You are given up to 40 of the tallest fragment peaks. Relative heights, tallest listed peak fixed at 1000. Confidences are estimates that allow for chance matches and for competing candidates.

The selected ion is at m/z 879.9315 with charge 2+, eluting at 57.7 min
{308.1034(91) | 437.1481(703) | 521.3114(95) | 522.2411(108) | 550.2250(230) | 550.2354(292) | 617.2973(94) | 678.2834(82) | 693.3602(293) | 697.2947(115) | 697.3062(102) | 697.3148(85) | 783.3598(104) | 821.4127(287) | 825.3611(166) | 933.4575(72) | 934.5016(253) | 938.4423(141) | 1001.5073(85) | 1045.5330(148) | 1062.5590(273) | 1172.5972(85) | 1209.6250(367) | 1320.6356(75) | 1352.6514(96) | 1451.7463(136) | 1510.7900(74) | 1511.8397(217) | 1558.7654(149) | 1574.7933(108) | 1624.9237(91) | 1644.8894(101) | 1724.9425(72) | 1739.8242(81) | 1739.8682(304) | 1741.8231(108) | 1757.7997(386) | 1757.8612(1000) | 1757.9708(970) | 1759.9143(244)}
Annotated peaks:
- b2, 308.1034
- b3, 437.1481
- y4, 521.3114
- a4, 522.2411
- b4, 550.2354
- y6, 693.3602
- b5, 697.3062
- y7, 821.4127
- b6, 825.3611
- y8, 934.5016
- b7, 938.4423
- y9-NH3, 1045.5330
- y9, 1062.5590
- y10, 1209.6250
- y12, 1451.7463
Suggested sequence: C[Carbamidomethyl]FEIFQIQGDNFLK, probability 99%
Formula: C81H119N19O23S; Matched intensity: 41%; Cleavages seen: 8 of 13; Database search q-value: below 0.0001; Taxon: Chryseobacterium nematophagum

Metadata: Species sampled: Chryseobacterium nematophagum. Protease: trypsin. The mass spectrometer used for acquisition was timsTOF HT.